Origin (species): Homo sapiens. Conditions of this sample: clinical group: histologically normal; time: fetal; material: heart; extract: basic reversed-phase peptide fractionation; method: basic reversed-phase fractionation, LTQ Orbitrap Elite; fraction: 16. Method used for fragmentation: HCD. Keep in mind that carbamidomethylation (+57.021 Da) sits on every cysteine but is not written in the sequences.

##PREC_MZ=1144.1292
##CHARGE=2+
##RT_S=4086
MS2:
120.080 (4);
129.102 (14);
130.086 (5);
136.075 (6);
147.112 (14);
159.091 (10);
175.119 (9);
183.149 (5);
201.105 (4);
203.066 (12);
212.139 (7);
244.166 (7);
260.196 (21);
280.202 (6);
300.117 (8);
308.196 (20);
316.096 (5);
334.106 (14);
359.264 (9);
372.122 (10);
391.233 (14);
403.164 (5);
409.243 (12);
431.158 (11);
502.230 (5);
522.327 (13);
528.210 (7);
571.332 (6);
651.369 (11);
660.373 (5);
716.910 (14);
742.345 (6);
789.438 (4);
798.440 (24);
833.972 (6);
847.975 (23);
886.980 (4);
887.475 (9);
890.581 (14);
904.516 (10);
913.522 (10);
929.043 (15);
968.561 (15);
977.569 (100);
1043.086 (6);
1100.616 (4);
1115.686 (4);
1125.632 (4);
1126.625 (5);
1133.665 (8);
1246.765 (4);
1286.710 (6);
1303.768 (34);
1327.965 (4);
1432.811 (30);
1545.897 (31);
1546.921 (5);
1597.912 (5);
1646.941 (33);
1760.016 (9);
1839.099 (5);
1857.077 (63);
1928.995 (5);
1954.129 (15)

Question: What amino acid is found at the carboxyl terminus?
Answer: Lysine, symbol K.

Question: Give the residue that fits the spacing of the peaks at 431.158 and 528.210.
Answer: Gap of 97.052 observed, consistent with residue mass 97.053 for proline (P).

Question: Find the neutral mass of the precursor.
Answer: 2286.244 Da, found by subtracting 1.00728 from the m/z and multiplying the difference by 2.

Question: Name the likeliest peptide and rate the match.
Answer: SDMPPLTLEGIQDRVLYVLK [99%]

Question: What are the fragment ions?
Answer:
977.569 y17(2+)
1857.077 y16
1303.768 y11
1646.941 y14
1545.897 y13
1432.811 y12
260.196 y2
308.196 int. PPL
968.561 y17-H2O(2+)
929.043 y16(2+)
1954.129 y17
129.102 y1-H2O
334.106 b3
890.581 y7
147.112 y1
716.910 y12(2+)
522.327 y4
409.243 int. PPLT
203.066 b2
651.369 int. PPLTLE
431.158 b4
359.264 y3
1760.016 y15
1133.665 y9
528.210 b5
1043.086 y18(2+)
742.345 b7
136.075 immonium Y
130.086 y1-NH3
403.164 a4
316.096 b3-H2O

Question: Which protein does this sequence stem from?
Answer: Acyl carrier protein, mitochondrial (NDUFAB1, O14561), residues 69 to 88.

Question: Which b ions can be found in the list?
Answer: b2, b3, b4, b5 and b7.